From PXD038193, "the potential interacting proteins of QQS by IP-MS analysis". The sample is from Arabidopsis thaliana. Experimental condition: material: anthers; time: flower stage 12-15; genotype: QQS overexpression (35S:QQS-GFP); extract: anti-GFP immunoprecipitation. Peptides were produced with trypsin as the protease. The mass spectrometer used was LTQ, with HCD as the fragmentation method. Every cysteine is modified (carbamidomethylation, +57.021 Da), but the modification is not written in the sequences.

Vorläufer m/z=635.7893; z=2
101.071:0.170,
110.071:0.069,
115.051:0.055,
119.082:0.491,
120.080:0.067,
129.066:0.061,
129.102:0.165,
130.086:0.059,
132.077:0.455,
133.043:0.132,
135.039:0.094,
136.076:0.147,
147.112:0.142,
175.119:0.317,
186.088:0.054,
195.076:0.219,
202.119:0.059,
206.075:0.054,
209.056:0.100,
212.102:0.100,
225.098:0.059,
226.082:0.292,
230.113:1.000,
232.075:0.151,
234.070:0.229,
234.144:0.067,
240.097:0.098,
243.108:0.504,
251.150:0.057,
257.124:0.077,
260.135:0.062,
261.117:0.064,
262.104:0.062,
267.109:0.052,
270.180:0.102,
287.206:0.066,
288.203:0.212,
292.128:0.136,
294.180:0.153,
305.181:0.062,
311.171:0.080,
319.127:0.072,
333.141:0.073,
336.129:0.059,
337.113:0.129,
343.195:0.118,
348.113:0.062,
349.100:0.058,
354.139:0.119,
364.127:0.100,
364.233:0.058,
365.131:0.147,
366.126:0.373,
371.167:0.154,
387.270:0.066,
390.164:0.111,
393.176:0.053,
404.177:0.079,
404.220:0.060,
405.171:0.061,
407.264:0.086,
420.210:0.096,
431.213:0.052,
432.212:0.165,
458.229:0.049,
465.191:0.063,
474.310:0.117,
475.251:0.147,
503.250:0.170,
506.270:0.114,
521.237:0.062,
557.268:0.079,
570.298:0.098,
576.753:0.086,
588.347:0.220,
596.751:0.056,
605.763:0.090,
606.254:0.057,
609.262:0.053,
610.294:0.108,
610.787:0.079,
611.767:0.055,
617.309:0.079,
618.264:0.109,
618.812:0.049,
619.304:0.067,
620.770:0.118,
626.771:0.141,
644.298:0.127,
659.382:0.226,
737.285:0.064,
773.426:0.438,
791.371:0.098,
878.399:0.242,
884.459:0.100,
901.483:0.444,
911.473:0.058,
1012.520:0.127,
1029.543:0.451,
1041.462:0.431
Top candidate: TQYSFSHDASK, probability 99%
Mods: none | Precursor error: +1.2 ppm | Share of listed intensity explained: 25% | Backbone bonds with an ion: 9 of 10 | Precursor neutral mass: 1269.564 Da | Stretches of unproven order: T1-Q2
Peak labels:
y(1)	147.11
y(2)	234.14
y(3)	305.18
y(4)	420.21
y(5)	557.27
y(6)	644.30
y(7)	791.37
y(8)	878.40
y(9)	1041.46
y(9)^2	521.24
b(2)	230.11
b(3)	393.18
y(1)-H2O	129.10
y(1)-NH3	130.09
y(10)-NH3^2	576.75
b(2)-H2O	212.10
b(5)-H2O	609.26
a(2)	202.12
imm. Q	101.07
imm. H	110.07
imm. F	120.08
imm. Y	136.08